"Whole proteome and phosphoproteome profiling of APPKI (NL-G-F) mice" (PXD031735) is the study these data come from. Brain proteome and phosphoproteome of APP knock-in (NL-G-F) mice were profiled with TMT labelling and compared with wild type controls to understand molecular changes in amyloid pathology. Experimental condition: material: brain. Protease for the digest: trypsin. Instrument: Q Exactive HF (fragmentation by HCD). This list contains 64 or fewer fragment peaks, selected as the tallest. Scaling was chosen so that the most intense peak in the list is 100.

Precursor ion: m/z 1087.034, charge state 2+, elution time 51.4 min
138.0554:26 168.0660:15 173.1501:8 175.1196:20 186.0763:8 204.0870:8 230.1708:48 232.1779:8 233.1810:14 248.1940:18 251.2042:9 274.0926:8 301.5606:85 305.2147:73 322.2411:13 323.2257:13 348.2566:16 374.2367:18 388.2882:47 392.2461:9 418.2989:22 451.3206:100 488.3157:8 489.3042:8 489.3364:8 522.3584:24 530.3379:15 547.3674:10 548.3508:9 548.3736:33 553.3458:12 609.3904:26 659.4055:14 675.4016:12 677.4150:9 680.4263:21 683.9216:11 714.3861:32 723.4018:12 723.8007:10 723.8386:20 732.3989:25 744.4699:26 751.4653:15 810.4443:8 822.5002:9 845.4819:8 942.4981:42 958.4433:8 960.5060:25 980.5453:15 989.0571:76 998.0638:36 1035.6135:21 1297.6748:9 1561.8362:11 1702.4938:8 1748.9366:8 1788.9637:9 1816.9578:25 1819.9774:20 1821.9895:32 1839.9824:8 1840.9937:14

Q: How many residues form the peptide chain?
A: 14 amino acid residues.

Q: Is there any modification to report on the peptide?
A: Yes, modified as follows: a TMTpro tag on the N-terminus, phosphorylation on S1, phosphorylation on S3 and a TMTpro tag on K14.

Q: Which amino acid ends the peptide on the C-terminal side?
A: It is lysine (K).

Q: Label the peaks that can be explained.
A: y1 = 451.3206, y2 = 522.3584, y3 = 609.3904, y4 = 680.4263, y5 = 751.4653, y6 = 822.5002, y8 = 1035.6135, b2-H3PO4 = 530.3379, tag ion = 305.2147

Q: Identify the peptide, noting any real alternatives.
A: (tmtpro)-S(ph)RS(ph)DIDVNAAASAK(tmtpro)
Match confidence: confident, 99%
Could also be: none in contention

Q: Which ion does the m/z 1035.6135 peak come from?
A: The annotation at m/z 1035.6135 is y8, which stands for the last 8 residues (VNAAASAK), charge 1+.

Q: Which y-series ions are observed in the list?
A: y1, y2, y3, y4, y5, y6 and y8.

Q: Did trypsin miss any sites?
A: Number missed: 1, directly after R2.